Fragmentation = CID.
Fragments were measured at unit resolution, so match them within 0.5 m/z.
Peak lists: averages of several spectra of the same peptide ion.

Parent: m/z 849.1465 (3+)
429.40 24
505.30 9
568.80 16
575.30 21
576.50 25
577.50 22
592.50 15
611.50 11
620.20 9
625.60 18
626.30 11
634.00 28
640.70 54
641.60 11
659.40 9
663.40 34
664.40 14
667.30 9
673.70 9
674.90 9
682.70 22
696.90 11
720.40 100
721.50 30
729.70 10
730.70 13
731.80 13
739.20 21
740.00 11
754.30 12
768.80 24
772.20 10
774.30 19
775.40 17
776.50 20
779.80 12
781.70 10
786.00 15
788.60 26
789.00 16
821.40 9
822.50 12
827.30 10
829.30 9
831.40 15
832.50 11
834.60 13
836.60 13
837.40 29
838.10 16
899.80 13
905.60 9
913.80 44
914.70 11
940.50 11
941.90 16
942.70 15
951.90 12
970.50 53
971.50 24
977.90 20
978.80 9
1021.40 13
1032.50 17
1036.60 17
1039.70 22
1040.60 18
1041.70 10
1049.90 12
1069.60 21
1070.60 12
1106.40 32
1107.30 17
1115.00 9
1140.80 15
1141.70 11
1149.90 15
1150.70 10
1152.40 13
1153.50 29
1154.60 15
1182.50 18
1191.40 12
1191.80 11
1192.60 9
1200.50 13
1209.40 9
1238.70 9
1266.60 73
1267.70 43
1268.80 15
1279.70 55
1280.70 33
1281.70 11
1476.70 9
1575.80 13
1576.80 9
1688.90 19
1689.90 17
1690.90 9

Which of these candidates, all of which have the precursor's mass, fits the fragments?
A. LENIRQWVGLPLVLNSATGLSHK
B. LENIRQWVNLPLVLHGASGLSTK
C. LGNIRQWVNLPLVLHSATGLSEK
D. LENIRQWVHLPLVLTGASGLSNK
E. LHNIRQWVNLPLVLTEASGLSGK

B fits best. Matched ions (b and y): 9 for A, 34 for B, 4 for C, 8 for D and 3 for E.

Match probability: 0.99
Marked peaks:
429.40 y9^2+
505.30 y5
575.30 y6-17
626.30 b5
634.00 b10^2+
640.70 y13^2+ or y18^3+
663.40 y7
664.40 y7 iso1
696.90 y14^2+
720.40 y8
721.50 y8 iso1
739.20 b12^2+
788.60 b13^2+
913.80 b15^2+
940.50 b7
970.50 y10
971.50 y10 iso1
1069.60 y11
1070.60 y11 iso1
1106.40 b20^2+
1140.80 b21-18^2+
1149.90 b21^2+
1152.40 y21^2+
1153.50 b9
1154.60 b9 iso1
1238.70 a10
1266.60 b10
1267.70 b10 iso1
1279.70 y13
1280.70 y13 iso1
1575.80 b13
1576.80 b13 iso1
1688.90 b14
1689.90 b14 iso1